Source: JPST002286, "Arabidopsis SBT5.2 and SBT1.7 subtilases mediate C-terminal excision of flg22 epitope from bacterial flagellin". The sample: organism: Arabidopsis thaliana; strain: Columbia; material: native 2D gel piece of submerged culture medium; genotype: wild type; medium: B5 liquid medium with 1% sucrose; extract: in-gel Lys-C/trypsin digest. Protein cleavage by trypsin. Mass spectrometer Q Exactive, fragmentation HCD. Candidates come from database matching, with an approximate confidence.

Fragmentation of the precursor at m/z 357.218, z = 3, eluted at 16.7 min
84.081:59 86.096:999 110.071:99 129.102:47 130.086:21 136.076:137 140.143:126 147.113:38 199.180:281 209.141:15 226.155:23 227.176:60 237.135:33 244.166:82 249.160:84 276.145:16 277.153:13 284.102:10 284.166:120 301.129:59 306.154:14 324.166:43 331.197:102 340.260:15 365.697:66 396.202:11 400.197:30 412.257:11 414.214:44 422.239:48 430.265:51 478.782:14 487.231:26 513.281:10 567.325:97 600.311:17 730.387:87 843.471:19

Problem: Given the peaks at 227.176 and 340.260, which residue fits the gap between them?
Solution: The difference is 113.084, which corresponds to leucine or isoleucine (L/I), residue mass 113.084.

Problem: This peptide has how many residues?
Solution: 9 residues in total.

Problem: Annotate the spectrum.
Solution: 147.113 y1, 244.166 y2, 331.197 y3, 430.265 y4, 567.325 y5, 284.166 y5²⁺, 730.387 y6, 365.697 y6²⁺, 843.471 y7, 422.239 y7²⁺, 478.782 y8²⁺, 227.176 b2, 340.260 b3, 129.102 y1-H2O, 130.086 y1-NH3, 226.155 y2-H2O, 412.257 y4-H2O, 199.180 a2, 209.141 internal-HV-CO, 237.135 internal-HV, 249.160 internal-LY-CO, 277.153 internal-LY, 301.129 internal-YH, 306.154 internal-HVS-H2O, 324.166 internal-HVS, 400.197 internal-YHV, 414.214 internal-LYH, 487.231 internal-YHVS, 513.281 internal-LYHV, 84.081 immonium K-NH3, 86.096 immonium L/I, 110.071 immonium H, 136.076 immonium Y

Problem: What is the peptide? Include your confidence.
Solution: LILYHVSPK
Reliability: very strong, 99%

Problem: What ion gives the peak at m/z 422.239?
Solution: Identity of m/z 422.239: y7²⁺ - the last 7 residues (LYHVSPK), charge 2+.

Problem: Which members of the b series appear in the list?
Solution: b2 and b3.

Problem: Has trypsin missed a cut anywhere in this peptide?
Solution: Count: 0.

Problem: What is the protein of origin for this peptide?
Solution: Fasciclin-like arabinogalactan protein 13 (FLA13, Q9FFH6, Arabidopsis thaliana), residues 103 to 111 (not unique: other genes encoding it, 3).